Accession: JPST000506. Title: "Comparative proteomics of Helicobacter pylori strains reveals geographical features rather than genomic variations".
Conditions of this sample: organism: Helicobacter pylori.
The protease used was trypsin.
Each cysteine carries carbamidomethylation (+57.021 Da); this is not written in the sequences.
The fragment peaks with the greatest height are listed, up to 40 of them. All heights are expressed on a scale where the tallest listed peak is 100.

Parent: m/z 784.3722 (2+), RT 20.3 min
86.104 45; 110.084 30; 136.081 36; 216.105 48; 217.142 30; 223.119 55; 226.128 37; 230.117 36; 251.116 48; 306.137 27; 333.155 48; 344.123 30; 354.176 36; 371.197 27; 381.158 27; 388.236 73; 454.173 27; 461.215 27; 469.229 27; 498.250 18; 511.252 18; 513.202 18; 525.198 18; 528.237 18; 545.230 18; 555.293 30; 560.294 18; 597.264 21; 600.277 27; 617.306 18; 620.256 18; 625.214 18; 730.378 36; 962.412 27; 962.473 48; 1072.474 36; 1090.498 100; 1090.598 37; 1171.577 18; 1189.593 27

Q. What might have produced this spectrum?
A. GASYVGATMINDNVR
Confidence in the match: confident, 99%

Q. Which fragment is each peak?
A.
mz,ion
216.105,b3
230.117,internal-GAT
344.123,internal-NDN
371.197,y3-NH3
388.236,y3
600.277,y5-NH3
617.306,y5
730.378,y6
962.473,y8
1090.498,y10
1171.577,y11-H2O
1189.593,y11

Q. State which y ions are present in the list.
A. y3, y5, y6, y8, y10 and y11.

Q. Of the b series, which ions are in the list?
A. b3.

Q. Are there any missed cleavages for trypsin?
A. The peptide contains none.